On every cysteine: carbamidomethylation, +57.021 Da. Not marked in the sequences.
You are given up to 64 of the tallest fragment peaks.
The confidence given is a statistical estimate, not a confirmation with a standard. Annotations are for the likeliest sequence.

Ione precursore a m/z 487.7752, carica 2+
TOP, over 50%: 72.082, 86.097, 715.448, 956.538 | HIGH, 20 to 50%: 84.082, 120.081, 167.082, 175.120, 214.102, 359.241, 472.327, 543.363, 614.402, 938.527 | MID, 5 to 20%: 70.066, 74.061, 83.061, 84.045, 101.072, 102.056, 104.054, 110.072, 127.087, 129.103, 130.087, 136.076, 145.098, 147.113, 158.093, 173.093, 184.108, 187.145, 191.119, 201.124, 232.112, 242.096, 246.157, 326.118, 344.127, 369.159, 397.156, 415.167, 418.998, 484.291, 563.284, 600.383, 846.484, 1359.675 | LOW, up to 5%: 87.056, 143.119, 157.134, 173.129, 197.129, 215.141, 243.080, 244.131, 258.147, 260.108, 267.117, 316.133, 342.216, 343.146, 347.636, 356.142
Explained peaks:
175.120: y1 +R
246.157: y2 +A
359.241: y3 +I
472.327: y4 +I
543.363: y5 +A
614.402: y6 +A
715.448: y7 +T
846.484: y8 +M
260.108: b2 +QM
158.093: y1-NH3
342.216: y3-NH3
242.096: b2-H2O
243.080: b2-NH3
343.146: b3-H2O
344.127: b3-NH3
415.167: b4-NH3
101.072: a1
232.112: a2
145.098: TA-CO internal
173.093: TA internal
244.131: TAA internal
74.061: imm(T)
84.045: imm(Q-NH3)
86.097: imm(L/I)
104.054: imm(M)
Proposed sequence: QMTAAIIAR
P(correct): 99%
Mods: none | Monoisotopic mass: 973.5379 Da | Precursor mass error: -2.1 ppm | Share of listed intensity explained: 51% | Order taken from the database: none

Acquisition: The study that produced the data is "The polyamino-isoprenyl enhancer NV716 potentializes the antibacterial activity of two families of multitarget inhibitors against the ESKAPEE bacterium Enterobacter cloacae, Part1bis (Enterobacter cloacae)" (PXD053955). The analysed material came from Enterobacter cloacae. Recorded for this sample: strain: ATCC 23355; material: cell lysate; extract: streptavidin enrichment of click-labelled proteins. Digested with trypsin. Run on Q Exactive Plus. These are deconvoluted peaks, so an ion of higher charge, the precursor included, can appear at its 1+ m/z.